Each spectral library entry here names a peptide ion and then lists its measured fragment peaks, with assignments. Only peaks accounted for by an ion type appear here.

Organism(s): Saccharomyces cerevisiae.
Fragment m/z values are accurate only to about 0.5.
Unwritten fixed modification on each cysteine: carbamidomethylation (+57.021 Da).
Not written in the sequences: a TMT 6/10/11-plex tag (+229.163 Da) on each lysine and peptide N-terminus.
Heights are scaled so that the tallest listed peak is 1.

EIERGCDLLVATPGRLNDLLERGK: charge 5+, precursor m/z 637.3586
747.56: 1.000 <b18^3+>
473.07: 0.840 <y6^2+>
757.50: 0.604 <b4>
545.55: 0.453 <b7^2+>
699.12: 0.402 <y17^3+>
718.61: 0.388 <y4>
707.96: 0.290 <b10^2+>
623.62: 0.229 <y15^3+>
601.82: 0.180 <b8^2+>
658.71: 0.162 <b9^2+>
790.85: 0.143 <y19^3+ or y12-NH3^2+>
573.46: 0.108 <a3>
661.45: 0.108 <y16^3+>
809.76: 0.087 <y20^3+>
433.43: 0.083 <y2>
Match confidence: very high

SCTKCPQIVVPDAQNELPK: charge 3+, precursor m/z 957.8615
767.24: 1.000 <b9^2+>
816.40: 0.720 <b10^2+>
1240.56: 0.450 <y9>
1241.58: 0.342 <y9 isotope>
473.24: 0.273 <y2>
661.08: 0.228 <b7^2+>
922.81: 0.225 <b12^2+>
717.24: 0.196 <b8^2+>
1143.98: 0.163 <b16^2+>
1632.88: 0.110 <b10 isotope>
1028.55: 0.102 <y7>
1631.86: 0.102 <b10>
1339.68: 0.093 <y10>
586.37: 0.090 <y3>
620.88: 0.070 <y9^2+>
1340.83: 0.069 <y10 isotope>
548.44: 0.054 <b5^2+>
829.31: 0.050 <y5>
474.15: 0.050 <y2 isotope>
1029.62: 0.041 <y7 isotope>
1438.82: 0.040 <y11>
1532.90: 0.040 <b9>
1439.78: 0.035 <y11 isotope>
Match confidence: very high

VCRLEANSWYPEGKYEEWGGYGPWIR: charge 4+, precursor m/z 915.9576
755.34: 1.000 <b10^2+>
1158.67: 0.390 <y17^2+>
814.87: 0.380 <b16^3+>
741.48: 0.327 <b4-NH3>
580.65: 0.296 <b8^2+>
1091.51: 0.254 <y9>
848.75: 0.240 <y7>
905.52: 0.225 <y8>
571.72: 0.221 <y4 or b8-H2O^2+>
1092.55: 0.197 <y9 isotope>
1012.32: 0.190 <b21^3+>
1221.53: 0.180 <b16^2+>
906.57: 0.131 <y8 isotope>
1251.94: 0.119 <y18^2+>
1295.56: 0.117 <y19^2+>
791.63: 0.075 <y6>
1387.97: 0.070 <y21^2+>
1512.69: 0.061 <y12>
Match confidence: very high

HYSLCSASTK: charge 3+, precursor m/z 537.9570
515.99: 1.000 <b7-H2O^2+>
564.29: 0.707 <y3>
524.71: 0.426 <b7^2+>
445.75: 0.421 <b5^2+>
568.50: 0.410 <b8^2+>
477.27: 0.393 <y2>
376.25: 0.337 <y1>
489.34: 0.287 <b6^2+ or y7-H2O^2+>
531.91: 0.285 <precursor-H2O^3+>
609.90: 0.277 <b9-H2O^2+>
559.41: 0.265 <b8-H2O^2+>
480.20: 0.209 <b6-H2O^2+>
635.29: 0.122 <y4>
730.29: 0.100 <b4>
441.87: 0.094 <y6^2+>
565.34: 0.090 <y3 isotope>
478.19: 0.075 <y2 isotope>
352.65: 0.043 <y5-H2O^2+>
377.16: 0.033 <y1 isotope>
731.33: 0.028 <b4 isotope>
Match confidence: very high